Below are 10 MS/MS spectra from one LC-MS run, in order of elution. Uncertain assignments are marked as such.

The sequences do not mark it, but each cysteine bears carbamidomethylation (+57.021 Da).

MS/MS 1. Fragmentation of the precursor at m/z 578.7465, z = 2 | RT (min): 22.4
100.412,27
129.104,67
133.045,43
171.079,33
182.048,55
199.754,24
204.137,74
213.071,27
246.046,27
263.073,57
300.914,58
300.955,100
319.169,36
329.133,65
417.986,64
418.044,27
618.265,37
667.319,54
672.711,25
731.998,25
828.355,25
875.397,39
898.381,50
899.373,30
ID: unassigned

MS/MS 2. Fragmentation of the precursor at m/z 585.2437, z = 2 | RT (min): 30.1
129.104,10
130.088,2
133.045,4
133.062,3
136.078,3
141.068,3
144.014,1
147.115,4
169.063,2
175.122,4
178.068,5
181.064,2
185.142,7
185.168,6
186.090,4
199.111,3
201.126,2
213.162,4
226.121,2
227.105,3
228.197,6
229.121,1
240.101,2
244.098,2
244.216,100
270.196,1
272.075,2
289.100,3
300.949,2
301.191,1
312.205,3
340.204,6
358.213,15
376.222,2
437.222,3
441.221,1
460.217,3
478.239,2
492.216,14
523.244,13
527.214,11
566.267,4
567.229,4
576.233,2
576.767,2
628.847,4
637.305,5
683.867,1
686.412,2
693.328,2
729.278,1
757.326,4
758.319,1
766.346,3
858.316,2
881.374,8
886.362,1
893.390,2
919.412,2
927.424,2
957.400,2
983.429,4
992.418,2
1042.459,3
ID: no confident match

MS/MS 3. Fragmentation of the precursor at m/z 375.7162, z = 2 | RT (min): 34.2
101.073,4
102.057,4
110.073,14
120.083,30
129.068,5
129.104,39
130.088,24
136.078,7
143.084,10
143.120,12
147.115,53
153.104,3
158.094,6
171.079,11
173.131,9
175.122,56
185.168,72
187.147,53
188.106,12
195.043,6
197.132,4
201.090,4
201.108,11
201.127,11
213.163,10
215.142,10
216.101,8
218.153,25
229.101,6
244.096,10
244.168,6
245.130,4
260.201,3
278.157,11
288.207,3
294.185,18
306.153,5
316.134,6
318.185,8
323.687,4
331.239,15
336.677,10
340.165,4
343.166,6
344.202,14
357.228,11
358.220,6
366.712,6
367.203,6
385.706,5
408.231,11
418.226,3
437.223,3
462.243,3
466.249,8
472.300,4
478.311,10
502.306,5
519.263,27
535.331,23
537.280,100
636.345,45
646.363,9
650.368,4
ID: NTGFLAK [fair, 80%]
Peak assignments: 120.083 Imm-F | 129.104 y1-H2O | 130.088 y1-NH3 | 147.115 y1 | 188.106 a2 | 201.127 y2-NH3 | 216.101 b2 | 218.153 y2 | 245.130 a3 | 318.185 GFL internal | 331.239 y3 | 366.712 precursor-H2O 2+ | 367.203 precursor-NH3 2+ | 478.311 y4 | 535.331 y5

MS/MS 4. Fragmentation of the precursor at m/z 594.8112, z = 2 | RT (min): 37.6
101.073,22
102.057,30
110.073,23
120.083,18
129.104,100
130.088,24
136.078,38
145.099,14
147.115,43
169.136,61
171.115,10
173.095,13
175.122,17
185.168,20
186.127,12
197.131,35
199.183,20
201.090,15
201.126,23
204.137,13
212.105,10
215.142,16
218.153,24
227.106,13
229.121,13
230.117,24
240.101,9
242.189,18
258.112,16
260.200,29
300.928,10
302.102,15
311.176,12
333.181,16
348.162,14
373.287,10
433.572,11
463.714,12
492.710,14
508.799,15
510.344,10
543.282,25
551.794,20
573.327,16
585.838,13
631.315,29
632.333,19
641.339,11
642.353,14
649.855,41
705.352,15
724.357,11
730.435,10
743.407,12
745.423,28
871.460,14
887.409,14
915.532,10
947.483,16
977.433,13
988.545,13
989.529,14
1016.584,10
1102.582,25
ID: unidentified

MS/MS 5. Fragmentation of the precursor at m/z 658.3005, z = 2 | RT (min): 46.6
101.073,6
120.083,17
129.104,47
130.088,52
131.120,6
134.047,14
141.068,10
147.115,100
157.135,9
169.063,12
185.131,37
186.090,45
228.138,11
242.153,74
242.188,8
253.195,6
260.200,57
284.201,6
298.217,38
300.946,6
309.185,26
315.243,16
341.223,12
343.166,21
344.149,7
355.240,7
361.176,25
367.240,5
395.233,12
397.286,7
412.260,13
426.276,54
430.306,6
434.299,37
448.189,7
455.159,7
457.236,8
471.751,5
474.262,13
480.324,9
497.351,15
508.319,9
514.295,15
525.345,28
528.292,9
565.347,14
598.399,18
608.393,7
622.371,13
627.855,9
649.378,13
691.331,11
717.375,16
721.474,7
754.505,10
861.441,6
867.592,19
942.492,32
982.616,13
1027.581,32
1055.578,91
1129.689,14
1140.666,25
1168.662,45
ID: unknown

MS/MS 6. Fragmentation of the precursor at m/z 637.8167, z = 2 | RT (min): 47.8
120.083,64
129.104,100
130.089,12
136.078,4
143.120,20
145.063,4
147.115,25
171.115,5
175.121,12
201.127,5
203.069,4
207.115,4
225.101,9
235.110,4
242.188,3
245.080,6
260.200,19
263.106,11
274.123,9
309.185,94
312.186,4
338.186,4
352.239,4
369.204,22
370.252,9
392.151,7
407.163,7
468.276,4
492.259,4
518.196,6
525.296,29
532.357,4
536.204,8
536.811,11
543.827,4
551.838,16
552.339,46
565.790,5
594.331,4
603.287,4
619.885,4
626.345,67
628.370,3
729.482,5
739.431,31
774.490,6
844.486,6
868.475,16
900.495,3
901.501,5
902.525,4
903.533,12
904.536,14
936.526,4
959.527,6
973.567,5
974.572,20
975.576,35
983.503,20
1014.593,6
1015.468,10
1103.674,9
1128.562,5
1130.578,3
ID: unassigned

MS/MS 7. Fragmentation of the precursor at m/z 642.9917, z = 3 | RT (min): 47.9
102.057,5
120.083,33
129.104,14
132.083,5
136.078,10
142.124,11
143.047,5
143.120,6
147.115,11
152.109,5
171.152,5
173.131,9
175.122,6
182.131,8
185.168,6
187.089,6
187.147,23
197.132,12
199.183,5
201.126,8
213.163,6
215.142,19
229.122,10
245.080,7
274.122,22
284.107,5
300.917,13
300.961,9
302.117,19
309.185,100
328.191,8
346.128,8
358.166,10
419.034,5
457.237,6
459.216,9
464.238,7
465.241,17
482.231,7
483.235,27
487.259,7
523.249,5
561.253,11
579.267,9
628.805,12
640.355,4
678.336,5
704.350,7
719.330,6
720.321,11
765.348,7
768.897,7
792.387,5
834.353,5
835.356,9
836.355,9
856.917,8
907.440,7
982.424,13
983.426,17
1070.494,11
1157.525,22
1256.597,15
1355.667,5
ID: unknown

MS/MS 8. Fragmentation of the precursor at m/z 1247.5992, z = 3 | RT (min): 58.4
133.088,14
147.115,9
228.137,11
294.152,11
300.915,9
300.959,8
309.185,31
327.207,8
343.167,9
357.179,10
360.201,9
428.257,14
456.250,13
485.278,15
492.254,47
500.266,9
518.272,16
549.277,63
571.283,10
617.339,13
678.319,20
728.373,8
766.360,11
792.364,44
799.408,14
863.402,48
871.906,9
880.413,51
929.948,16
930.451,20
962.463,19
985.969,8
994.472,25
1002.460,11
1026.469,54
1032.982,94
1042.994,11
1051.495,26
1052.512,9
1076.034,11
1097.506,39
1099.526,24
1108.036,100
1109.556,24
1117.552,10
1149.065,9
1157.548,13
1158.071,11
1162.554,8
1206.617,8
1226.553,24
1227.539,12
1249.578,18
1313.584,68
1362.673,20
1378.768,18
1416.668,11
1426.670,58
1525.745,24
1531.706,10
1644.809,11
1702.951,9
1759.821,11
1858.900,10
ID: no confident match

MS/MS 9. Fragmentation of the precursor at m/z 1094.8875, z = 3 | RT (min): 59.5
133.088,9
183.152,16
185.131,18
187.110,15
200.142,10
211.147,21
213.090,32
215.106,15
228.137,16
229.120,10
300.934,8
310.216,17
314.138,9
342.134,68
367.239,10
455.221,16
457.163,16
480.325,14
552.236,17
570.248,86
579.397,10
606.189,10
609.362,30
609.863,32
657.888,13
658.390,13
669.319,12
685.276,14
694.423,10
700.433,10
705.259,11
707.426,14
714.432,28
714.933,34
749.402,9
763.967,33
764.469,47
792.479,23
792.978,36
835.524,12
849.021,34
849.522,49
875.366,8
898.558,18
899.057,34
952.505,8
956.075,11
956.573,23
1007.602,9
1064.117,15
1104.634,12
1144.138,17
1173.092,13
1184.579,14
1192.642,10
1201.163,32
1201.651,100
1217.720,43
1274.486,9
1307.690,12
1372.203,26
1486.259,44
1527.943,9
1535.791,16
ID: no peptide assigned

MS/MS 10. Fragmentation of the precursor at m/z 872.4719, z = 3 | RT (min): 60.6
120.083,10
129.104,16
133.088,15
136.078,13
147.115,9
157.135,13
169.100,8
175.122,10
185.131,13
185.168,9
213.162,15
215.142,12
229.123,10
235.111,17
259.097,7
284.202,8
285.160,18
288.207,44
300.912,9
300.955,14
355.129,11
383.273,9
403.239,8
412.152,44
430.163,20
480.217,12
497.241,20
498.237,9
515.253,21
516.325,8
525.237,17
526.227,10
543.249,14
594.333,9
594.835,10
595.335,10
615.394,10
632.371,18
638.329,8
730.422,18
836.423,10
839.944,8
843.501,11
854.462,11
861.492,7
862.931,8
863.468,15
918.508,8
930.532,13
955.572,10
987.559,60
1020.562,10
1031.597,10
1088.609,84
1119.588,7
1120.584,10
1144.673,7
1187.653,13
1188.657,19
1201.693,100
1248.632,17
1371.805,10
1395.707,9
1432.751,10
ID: unidentified

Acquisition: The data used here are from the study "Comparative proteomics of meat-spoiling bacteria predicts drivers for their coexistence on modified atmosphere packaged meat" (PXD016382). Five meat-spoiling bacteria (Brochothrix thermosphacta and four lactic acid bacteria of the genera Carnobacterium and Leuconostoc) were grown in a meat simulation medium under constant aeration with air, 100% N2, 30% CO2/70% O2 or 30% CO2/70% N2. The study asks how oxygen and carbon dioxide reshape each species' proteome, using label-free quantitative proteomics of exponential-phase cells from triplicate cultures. Conditions of this sample: material: bacterial cells; medium: meat simulation medium; time: exponential growth phase. Cleavage enzyme: trypsin. Instrument = Q Exactive HF-X; fragmentation = HCD.